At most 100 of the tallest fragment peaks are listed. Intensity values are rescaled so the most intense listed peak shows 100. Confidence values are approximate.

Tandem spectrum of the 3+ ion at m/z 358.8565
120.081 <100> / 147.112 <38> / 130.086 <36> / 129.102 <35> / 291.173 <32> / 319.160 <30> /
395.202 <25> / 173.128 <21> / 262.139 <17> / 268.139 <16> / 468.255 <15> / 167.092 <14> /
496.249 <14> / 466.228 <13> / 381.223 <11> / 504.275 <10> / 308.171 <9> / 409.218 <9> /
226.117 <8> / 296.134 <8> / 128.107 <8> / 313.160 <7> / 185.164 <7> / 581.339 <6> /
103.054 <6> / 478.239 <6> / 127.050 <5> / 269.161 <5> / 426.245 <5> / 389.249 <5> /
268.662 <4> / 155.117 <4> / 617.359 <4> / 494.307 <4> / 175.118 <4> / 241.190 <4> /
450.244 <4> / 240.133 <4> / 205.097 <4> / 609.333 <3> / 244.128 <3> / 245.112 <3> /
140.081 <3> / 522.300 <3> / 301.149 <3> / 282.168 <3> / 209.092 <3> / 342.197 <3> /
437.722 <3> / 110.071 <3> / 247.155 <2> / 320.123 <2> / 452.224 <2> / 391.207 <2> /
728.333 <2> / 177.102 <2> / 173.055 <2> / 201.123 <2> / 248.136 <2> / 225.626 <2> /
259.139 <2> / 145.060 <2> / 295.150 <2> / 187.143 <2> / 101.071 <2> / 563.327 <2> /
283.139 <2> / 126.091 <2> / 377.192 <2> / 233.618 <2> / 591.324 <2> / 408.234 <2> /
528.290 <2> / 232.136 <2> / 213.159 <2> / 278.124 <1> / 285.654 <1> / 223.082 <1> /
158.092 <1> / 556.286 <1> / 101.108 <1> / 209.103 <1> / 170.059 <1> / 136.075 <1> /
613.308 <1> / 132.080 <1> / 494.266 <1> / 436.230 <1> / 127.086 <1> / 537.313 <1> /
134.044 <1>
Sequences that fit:
* (cam)-SIHTLFGDK (50%)
* SIH(cam)TLFGDK (20%)
* SLH(cam)TLFGDK (20%)
Precursor neutral mass: 1073.548 Da
Ion assignments for the leading candidate: immonium F at 120.08, y1 at 147.11, y1-NH3 at 130.09, y1-H2O at 129.10, y3 at 319.16, b3 at 395.20, y2 at 262.14, a4 at 468.26, b4 at 496.25, y4 at 466.23, a5 at 581.34, b4-H2O at 478.24, b2-H2O at 240.13, internal FG at 205.10, b5 at 609.33, y2-H2O at 244.13, y2-NH3 at 245.11, y3-H2O at 301.15, immonium H at 110.07, internal FGD at 320.12, internal FG-CO at 177.10, internal GD at 173.06, b1 at 145.06, b3-H2O at 377.19, y4++ at 233.62, b5-H2O at 591.32, immonium K at 101.11

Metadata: organism=Rattus norvegicus. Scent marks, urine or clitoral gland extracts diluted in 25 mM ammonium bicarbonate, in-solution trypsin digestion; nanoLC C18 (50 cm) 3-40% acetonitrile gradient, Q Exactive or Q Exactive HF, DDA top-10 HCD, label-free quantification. Sample details: method: nanoLC-MS/MS, data-dependent acquisition, label-free. Proteolytic enzyme: trypsin.